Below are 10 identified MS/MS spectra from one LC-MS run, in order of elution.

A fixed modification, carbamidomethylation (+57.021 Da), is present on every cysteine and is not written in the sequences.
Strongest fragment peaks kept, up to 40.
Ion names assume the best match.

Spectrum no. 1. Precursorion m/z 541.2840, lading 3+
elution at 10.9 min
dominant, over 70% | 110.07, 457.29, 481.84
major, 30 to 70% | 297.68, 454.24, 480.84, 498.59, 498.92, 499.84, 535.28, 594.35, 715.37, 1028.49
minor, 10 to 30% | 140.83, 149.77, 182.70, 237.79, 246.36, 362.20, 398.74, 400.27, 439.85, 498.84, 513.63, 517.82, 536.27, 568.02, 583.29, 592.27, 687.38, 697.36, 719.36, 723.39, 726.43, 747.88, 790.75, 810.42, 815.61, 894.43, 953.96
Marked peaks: y3 (400.27), y4 (457.29), y5 (594.35), y5++ (297.68), y6 (723.39), y6++ (362.20), y7 (810.42), y8++ (454.24), y13++ (719.36), b7 (715.37), b10 (1028.49), b7-H2O (697.36), precursor-H2O+++ (535.28), immonium H (110.07)
Assignment: ALERASSPSEHGPRK
Probability correct: 0.99
Bonds covered: 7 of 14
Source protein: Three-prime repair exonuclease 1 (TREX1, Q9NSU2)
Protein positions: 161-175
Protein's organism: Homo sapiens

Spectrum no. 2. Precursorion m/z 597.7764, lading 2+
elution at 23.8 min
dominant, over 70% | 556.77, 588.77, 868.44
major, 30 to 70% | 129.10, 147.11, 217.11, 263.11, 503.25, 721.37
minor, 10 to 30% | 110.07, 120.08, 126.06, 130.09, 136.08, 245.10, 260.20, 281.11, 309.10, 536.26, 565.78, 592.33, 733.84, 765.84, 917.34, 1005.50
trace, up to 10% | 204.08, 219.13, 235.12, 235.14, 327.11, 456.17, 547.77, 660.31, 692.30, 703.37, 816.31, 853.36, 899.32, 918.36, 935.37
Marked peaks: y1 (147.11), y2 (260.20), y6 (592.33), y7 (721.37), y8 (868.44), y9 (1005.50), y9++ (503.25), b2 (327.11), y1-H2O (129.10), y1-NH3 (130.09), b2-CH4SO (263.11), b2-H2O (309.10), b3-H2O (456.17), b8-H2O (917.34), precursor-CH4SO++ (565.78), precursor-H2O++ (588.77), immonium H (110.07), immonium F (120.08)
Assignment: [+42.0106]-M[+15.9949]HFESGSTLK
Probability correct: 0.99
Bonds covered: 6 of 9
Source protein: Ubiquitin carboxyl-terminal hydrolase isozyme L3 (UCHL3, P15374)
Protein positions: 111-120
Protein's organism: Homo sapiens

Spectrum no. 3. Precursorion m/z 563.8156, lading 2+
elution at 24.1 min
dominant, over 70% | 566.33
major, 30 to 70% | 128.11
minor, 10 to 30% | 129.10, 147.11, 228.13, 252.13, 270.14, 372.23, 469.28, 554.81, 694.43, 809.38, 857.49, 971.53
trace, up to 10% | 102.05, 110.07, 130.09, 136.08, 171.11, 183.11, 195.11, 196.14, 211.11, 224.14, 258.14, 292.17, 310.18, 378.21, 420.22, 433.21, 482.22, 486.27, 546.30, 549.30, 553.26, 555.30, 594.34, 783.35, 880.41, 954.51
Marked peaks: y1 (147.11), y3 (372.23), y4 (469.28), y5 (566.33), y6 (694.43), y7 (857.49), y8 (971.53), y8++ (486.27), b2 (270.14), b3 (433.21), b6++ (378.21), y1-H2O (129.10), y1-NH3 (130.09), y2-NH3 (258.14), y5-NH3 (549.30), y8-NH3 (954.51), b2-H2O (252.13), a1 (128.11), precursor-H2O++ (554.81), precursor-NH3++ (555.30), PP internal (195.11), YK internal (292.17), PPPQ internal (420.22), immonium Y (136.08)
Assignment: [+42.0106]-LNYKPPPQK
Probability correct: 0.99
Bonds covered: 7 of 8
Source protein: Rho GDP-dissociation inhibitor 2 (ARHGDIB, P52566)
Protein positions: 22-30
Protein's organism: Homo sapiens

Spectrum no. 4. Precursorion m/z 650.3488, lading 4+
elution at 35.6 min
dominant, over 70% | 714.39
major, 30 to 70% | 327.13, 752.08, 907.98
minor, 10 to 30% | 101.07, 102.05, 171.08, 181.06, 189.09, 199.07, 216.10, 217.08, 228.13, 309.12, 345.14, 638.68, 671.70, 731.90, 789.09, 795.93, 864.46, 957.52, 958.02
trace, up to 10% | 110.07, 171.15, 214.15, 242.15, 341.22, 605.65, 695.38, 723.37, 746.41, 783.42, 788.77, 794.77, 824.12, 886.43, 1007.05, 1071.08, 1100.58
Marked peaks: y12++ (731.90), y13++ (795.93), y14++ (864.46), y15++ (907.98), y15+++ (605.65), y16++ (957.52), y16+++ (638.68), y17++ (1007.05), y17+++ (671.70), y18+++ (695.38), y19++ (1071.08), y19+++ (714.39), y20+++ (752.08), y21+++ (794.77), b2 (217.08), b3 (345.14), b2-H2O (199.07), b3-H2O (327.13), a1 (102.05), a2 (189.09), QI-CO internal (214.15), SQ internal (216.10), GAV internal (228.13), QI internal (242.15), IGAV internal (341.22), immonium Q (101.07), immonium H (110.07), y16++ iso1 (958.02)
Assignment: [+42.0106]-SSQIGAVVSHQSSVIPDREYLRK
Probability correct: 0.90
Bonds covered: 10 of 22
Source protein: Pyridoxine-5'-phosphate oxidase (PNPO, Q9NVS9)
Protein positions: 164-186
Protein's organism: Homo sapiens

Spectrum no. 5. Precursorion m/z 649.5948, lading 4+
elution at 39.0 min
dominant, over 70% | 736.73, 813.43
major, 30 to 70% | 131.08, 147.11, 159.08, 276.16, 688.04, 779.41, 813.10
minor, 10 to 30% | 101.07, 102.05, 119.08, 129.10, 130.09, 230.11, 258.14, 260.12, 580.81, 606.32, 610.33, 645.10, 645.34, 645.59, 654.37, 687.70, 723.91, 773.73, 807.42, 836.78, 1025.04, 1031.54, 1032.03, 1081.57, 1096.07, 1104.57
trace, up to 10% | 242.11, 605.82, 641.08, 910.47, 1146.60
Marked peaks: y1 (147.11), y2 (276.16), y13++ (723.91), y18+++ (687.70), y19+++ (736.73), y20+++ (779.41), y21+++ (813.10), y22+++ (836.78), b2 (159.08), b3 (260.12), y1-H2O (129.10), y1-NH3 (130.09), y2-H2O (258.14), y19-NH3++ (1096.07), b3-H2O (242.11), a2 (131.08), precursor-H2O++++ (645.10), precursor-NH3++++ (645.34), TQ internal (230.11), immonium Q (101.07), immonium E (102.05), precursor-NH3++++ iso1 (645.59), y18+++ iso1 (688.04), y21+++ iso1 (813.43)
Assignment: SATQFTGRYHYLGGRFVPPALEK
Probability correct: 0.90
Bonds covered: 8 of 22
Source protein: NAD(P)H-hydrate epimerase (NAXE, Q8NCW5)
Protein positions: 247-269
Protein's organism: Homo sapiens

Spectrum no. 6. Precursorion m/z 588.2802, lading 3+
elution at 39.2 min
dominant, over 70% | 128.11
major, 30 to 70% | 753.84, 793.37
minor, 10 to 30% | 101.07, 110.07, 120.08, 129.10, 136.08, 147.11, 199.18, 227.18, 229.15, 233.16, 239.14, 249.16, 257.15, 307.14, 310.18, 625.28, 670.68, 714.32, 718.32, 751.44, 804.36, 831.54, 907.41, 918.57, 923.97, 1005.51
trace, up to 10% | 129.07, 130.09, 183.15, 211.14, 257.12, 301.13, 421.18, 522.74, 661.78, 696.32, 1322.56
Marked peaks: y1 (147.11), y2 (307.14), y3 (421.18), y5 (625.28), y6 (696.32), y7 (793.37), y8 (907.41), y9++ (522.74), y11 (1322.56), y11++ (661.78), y12++ (718.32), y13++ (753.84), y14++ (804.36), b2 (257.15), y1-H2O (129.10), y1-NH3 (130.09), b2-H2O (239.14), b3-H2O (310.18), a1 (128.11), a2 (229.15), AG-CO internal (101.07), AG internal (129.07), YH internal (301.13), immonium H (110.07), immonium F (120.08), immonium Y (136.08)
Assignment: [+42.0106]-LTALDYHNPAGFNCK
Probability correct: 0.99
Bonds covered: 12 of 14
Source protein: RNA transcription, translation and transport factor protein (RTRAF, Q9Y224)
Protein positions: 6-20
Protein's organism: Homo sapiens

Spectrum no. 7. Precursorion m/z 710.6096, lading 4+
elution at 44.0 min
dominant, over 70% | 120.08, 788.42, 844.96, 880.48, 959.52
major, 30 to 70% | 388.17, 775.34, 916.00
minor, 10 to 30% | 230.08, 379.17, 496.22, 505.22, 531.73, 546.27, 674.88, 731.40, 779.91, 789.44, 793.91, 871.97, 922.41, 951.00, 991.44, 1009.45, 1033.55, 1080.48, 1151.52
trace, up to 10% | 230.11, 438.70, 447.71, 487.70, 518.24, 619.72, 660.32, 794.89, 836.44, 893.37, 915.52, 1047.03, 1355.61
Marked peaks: y12++ (731.40), y13++ (788.42), y14++ (844.96), y15++ (880.48), y16++ (916.00), y17++ (959.52), b4 (546.27), b5 (660.32), b6 (775.34), b6++ (388.17), b7 (922.41), b8 (1009.45), b8++ (505.22), b9 (1080.48), b10 (1151.52), y13-NH3++ (779.91), y14-NH3++ (836.44), y15-NH3++ (871.97), y17-NH3++ (951.00), b6-H2O++ (379.17), b8-H2O (991.44), b8-H2O++ (496.22), b9-H2O++ (531.73), ND internal (230.08), SAA internal (230.11), immonium F (120.08)
Assignment: ERLM[+15.9949]NDFSAALNNFQAVQRRVSEK
Probability correct: 0.90
Bonds covered: 9 of 23
Source protein: Syntaxin-12 (STX12, Q86Y82)
Protein positions: 104-127
Protein's organism: Homo sapiens

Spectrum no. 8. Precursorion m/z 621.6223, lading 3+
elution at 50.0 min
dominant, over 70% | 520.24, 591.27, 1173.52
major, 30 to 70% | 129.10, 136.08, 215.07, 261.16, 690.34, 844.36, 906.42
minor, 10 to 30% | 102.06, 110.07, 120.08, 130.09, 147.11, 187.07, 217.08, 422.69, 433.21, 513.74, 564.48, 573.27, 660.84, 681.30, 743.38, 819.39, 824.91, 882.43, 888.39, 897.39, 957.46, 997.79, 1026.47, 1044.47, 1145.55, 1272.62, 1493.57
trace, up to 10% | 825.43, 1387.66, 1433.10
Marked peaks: y1 (147.11), y2 (261.16), y4 (433.21), y5 (520.24), y6 (591.27), y7 (690.34), y8 (819.39), y9 (906.42), y13++ (743.38), y14++ (824.91), y15++ (882.43), b2 (215.07), b5 (681.30), b6 (844.36), b6++ (422.69), b7 (957.46), b8 (1044.47), b9 (1173.52), y1-H2O (129.10), y1-NH3 (130.09), y6-H2O (573.27), y9-H2O (888.39), y12-H2O++ (660.84), b8-H2O (1026.47), b8-H2O++ (513.74), a2 (187.07), SE internal (217.08), immonium E (102.06), immonium F (120.08), immonium Y (136.08)
Assignment: [+42.0106]-GDYFRYLSEVASGDNK
Probability correct: 0.99
Bonds covered: 13 of 15
Source protein: 14-3-3 protein beta/alpha (YWHAB, P31946)
Protein positions: 125-140
Protein's organism: Homo sapiens

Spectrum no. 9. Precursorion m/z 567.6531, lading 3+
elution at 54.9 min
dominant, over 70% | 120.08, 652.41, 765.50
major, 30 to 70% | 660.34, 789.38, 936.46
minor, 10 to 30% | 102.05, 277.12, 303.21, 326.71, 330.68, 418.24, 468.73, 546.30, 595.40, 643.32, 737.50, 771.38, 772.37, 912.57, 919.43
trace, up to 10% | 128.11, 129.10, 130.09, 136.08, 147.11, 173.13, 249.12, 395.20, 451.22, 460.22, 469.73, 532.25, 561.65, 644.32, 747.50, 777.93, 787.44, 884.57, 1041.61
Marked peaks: y1 (147.11), y2 (303.21), y3 (418.24), y4 (546.30), y5 (660.34), y5++ (330.68), y6 (789.38), y6++ (395.20), y7 (936.46), y7++ (468.73), b5 (595.40), b6 (652.41), b6++ (326.71), b7 (765.50), b8 (912.57), b9 (1041.61), b13++ (777.93), y1-H2O (129.10), y1-NH3 (130.09), y6-H2O (771.38), y7-NH3 (919.43), y7-NH3++ (460.22), a1 (128.11), a7 (737.50), a8 (884.57), precursor-H2O+++ (561.65), FE-CO internal (249.12), FE internal (277.12), immonium E (102.05), immonium F (120.08)
Assignment: [+42.0106]-LGRLLGIFENQDRK
Probability correct: 0.99
Bonds covered: 9 of 13
Source protein: Diphosphoinositol polyphosphate phosphohydrolase 2 (NUDT4, Q9NZJ9)
Protein positions: 77-90
Protein's organism: Homo sapiens

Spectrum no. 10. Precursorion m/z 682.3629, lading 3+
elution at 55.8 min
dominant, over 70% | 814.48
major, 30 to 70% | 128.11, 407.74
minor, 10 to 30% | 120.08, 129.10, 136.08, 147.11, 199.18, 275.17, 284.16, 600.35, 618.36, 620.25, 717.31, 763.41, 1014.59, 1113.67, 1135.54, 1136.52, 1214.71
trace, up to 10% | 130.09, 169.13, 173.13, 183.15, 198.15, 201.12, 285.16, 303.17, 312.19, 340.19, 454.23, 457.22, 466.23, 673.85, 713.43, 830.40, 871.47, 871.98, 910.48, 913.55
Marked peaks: y1 (147.11), y5 (618.36), y7 (814.48), y7++ (407.74), y8 (913.55), y9 (1014.59), y10 (1113.67), y11 (1214.71), y16++ (871.47), y1-NH3 (130.09), y5-H2O (600.35), a1 (129.10), TV-CO internal (173.13), TV internal (201.12), PIT internal (312.19), immonium F (120.08), y16++ iso1 (871.98)
Assignment: [+43.0058]-LFDSDPITVTVPVEVSRK
Probability correct: 0.90
Bonds covered: 8 of 17
Source protein: Clusterin (CLU, P10909)
Protein positions: 409-426
Protein's organism: Homo sapiens

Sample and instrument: Sample: Homo sapiens. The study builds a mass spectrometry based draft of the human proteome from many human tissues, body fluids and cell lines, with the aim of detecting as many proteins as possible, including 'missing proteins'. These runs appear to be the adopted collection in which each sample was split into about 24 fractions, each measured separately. Proteolysis was carried out with trypsin. The fragments were produced by HCD.